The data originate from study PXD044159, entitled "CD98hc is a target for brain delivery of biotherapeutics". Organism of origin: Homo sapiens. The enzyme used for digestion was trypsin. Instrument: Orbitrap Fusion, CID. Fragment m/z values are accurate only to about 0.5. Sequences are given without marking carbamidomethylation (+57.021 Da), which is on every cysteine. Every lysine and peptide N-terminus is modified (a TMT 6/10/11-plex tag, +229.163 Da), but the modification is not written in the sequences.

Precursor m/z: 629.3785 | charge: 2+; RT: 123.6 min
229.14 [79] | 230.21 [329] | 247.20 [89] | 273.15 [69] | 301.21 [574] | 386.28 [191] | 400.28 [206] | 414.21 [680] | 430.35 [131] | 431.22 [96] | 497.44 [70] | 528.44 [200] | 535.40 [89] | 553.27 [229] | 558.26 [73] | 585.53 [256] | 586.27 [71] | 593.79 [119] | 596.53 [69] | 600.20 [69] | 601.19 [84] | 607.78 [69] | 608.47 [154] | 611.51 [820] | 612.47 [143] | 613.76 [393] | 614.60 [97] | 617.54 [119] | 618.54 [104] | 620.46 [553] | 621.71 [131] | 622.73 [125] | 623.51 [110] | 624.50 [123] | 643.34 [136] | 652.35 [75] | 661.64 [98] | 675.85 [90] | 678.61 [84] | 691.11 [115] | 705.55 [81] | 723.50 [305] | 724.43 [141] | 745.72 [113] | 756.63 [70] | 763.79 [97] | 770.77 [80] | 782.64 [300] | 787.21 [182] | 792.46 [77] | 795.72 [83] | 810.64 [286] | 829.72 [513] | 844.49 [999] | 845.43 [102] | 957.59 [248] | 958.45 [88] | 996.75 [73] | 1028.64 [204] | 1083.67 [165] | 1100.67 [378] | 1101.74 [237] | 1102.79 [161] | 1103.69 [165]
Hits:
- ALPLVSWSR: very high
Mods: only the fixed ones
Theoretical neutral mass: 1256.7444 Da
Share of listed intensity explained: 39%
Bond coverage: 7 of 8
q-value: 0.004
Protein: Rho guanine nucleotide exchange factor 15 (ARHGEF15, O94989)
Species: Homo sapiens
Precursor neutral mass: 1256.742 Da
Order not shown by the fragments: P3-L4
Peak labels:
| m/z | ion |
|---|---|
| 273.15 | a1 |
| 301.21 | b1 |
| 386.28 | a2 |
| 414.21 | b2 |
| 535.40 | y4 |
| 596.53 | a4 |
| 620.46 | precursor-18^2+ |
| 624.50 | b4 |
| 705.55 | b5-18 |
| 723.50 | b5 |
| 724.43 | b5 iso1 |
| 792.46 | b6-18 |
| 810.64 | b6 |
| 844.49 | y7 |
| 845.43 | y7 iso1 |
| 957.59 | y8 |
| 958.45 | y8 iso1 |
| 996.75 | b7 |
| 1083.67 | b8 |